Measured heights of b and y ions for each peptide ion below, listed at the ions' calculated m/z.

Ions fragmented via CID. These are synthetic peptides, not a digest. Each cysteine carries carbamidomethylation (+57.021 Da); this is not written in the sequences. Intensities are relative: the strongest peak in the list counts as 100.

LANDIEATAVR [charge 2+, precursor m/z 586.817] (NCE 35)
175.119 2 y1+
185.128 4 b2+
274.187 6 y2+
299.171 4 b3+
323.680 1 y6++
345.224 14 y3+
380.222 1 y7++
414.198 17 b4+
437.735 1 y8++
446.272 19 y4+
494.757 16 y9++
517.309 34 y5+
527.282 26 b5+
530.275 4 y10++
646.352 100 y6+
656.325 11 b6+
727.362 6 b7+
759.436 30 y7+
828.410 5 b8+
874.463 15 y8+
899.447 4 b9+
988.506 29 y9+
998.515 6 b10+
1059.543 3 y10+

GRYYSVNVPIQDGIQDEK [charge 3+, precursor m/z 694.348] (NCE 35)
214.130 1 b2+
260.124 1 y4++
276.155 3 y2+
314.148 1 b5++
345.177 1 y6++
363.682 1 b6++
377.193 1 b3+
391.182 6 y3+
420.704 4 b7++
466.720 4 y8++
470.238 30 b8++
519.241 12 y4+
523.262 1 y9++
540.257 1 b4+
571.788 100 y10++
575.306 7 b10++
621.322 9 y11++
627.289 2 b5+
632.325 2 y5+
639.336 12 b11++
678.344 5 y12++
689.346 3 y6+
725.360 3 b13++
726.357 5 b6+
771.394 1 y14++
781.902 9 b14++
804.373 11 y7+
840.400 14 b7+
845.931 8 b15++
903.444 4 b16++
932.432 9 y8+
934.457 2 y16++
939.468 53 b8+
967.966 5 b17++
1012.508 1 y17++
1045.516 3 y9+
1142.569 48 y10+
1149.605 2 b10+
1241.637 1 y11+
1277.664 1 b11+
1355.680 1 y12+

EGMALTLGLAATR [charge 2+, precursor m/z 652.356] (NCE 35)
187.071 1 b2+
276.167 13 y2+
318.112 5 b3+
347.204 31 y3+
389.149 4 b4+
418.241 47 y4+
458.285 4 y9++
493.803 2 y10++
502.233 23 b5+
531.325 23 y5+
559.324 6 y11++
587.834 1 y12++
588.346 100 y6+
603.281 16 b6+
701.430 36 y7+
716.365 28 b7+
773.386 7 b8+
802.478 86 y8+
886.470 14 b9+
915.562 34 y9+
957.507 15 b10+
986.599 19 y10+
1028.544 15 b11+
1129.592 5 b12+
1174.661 2 y12+

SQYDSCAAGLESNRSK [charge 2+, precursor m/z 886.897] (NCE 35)
379.161 5 b3+
390.246 7 y3+
445.738 1 y8++
481.257 1 y9++
494.188 8 b4+
504.289 7 y4+
516.775 3 y10++
581.220 6 b5+
591.321 58 y5+
596.791 9 y11++
640.307 100 y12++
697.820 27 y13++
720.363 48 y6+
741.251 8 b6+
770.328 12 b14++
779.352 68 y14++
812.288 12 b7+
813.844 5 b15++
833.448 32 y7+
843.381 13 y15++
890.469 11 y8+
940.346 5 b9+
961.506 50 y9+
1032.543 41 y10+
1053.431 9 b10+
1182.473 7 b11+
1192.574 23 y11+
1269.505 2 b12+
1279.606 62 y12+
1383.548 1 b13+
1394.633 16 y13+
1539.649 10 b14+
1557.696 10 y14+
1626.681 4 b15+

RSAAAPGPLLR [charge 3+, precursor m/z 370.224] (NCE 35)
144.605 1 y2++
158.092 1 b3++
175.119 1 y1+
201.147 1 y3++
229.130 4 b5++
244.140 1 b2+
249.674 11 y4++
277.656 5 b6++
278.184 5 y5++
288.203 1 y2+
306.167 12 b7++
315.178 1 b3+
326.711 100 y6++
354.693 1 b8++
362.229 3 y7++
386.215 7 b4+
397.748 1 y8++
401.287 1 y3+
411.235 1 b9++
433.266 1 y9++
457.252 47 b5+
467.777 1 b10++
498.340 11 y4+
554.305 1 b6+
555.361 5 y5+
611.326 4 b7+
652.414 6 y6+
708.379 1 b8+
723.451 1 y7+
821.463 1 b9+